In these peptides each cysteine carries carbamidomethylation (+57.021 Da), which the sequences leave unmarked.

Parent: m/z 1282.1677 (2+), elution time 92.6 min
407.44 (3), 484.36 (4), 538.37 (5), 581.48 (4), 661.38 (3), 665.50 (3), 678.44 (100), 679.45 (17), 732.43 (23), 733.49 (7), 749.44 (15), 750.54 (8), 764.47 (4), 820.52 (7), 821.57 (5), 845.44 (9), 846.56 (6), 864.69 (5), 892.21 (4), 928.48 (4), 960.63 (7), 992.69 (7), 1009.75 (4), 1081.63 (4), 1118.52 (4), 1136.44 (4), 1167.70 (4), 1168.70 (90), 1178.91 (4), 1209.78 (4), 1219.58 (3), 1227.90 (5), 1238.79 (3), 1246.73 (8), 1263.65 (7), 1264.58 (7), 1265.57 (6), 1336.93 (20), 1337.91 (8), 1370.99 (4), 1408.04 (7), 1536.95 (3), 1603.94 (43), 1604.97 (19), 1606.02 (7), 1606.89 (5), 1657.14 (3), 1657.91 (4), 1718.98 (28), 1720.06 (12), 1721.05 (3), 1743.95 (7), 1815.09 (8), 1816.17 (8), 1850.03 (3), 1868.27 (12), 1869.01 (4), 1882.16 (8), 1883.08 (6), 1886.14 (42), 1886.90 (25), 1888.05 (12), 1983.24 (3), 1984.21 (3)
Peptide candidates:
#1 EVPGADLYDPVAGTWTAAAPPLVPR [99%]
Modifications: none | Molecular formula: C118H179N29O35 | Source protein: Kelch motif/HYR domain protein (MXAN_6245, Q1CYZ9) | Location: 450-474 | Organism: Myxococcus xanthus | Observed mass: 2562.321 Da | Cleavage: one end was not made by the enzyme | Residues the ladder does not order: E1-L7, P10-V11, G13-T14, T16-A17, L22-R25
Matched peaks: 484.36 y4, 581.48 y5, 678.44 y6, 749.44 y7, 820.52 y8, 992.69 y10, 1178.91 y11, 1336.93 y13, 1408.04 y14, 1603.94 y16, 1718.98 y17, 1882.16 y18, 845.44 b8, 960.63 b9, 1227.90 b12, 1743.95 b17, 1815.09 b18, 1886.14 b19, 1983.24 b20, 661.38 y6-NH3, 732.43 y7-NH3, 1209.78 b12-H2O, 679.45 y6 isotope, 733.49 y7-NH3 isotope, 750.54 y7 isotope, 846.56 b8 isotope, 1337.91 y13 isotope, 1604.97 y16 isotope, 1720.06 y17 isotope, 1816.17 b18 isotope, 1883.08 y18 isotope, 1984.21 b20 isotope

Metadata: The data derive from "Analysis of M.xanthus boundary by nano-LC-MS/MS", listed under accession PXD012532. The biological material was derived from Myxococcus xanthus DK 1622. Conditions of this sample: strain: DK1622; material: colony cells from interaction zone; medium: CTT agar (1.5%); pairing: wild type with wild type (non-boundary); genotype: wild type. The sample was digested using trypsin. Peptides were fragmented with CID and the spectra were recorded on LTQ Orbitrap Velos. Fragment m/z values are accurate only to about 0.5.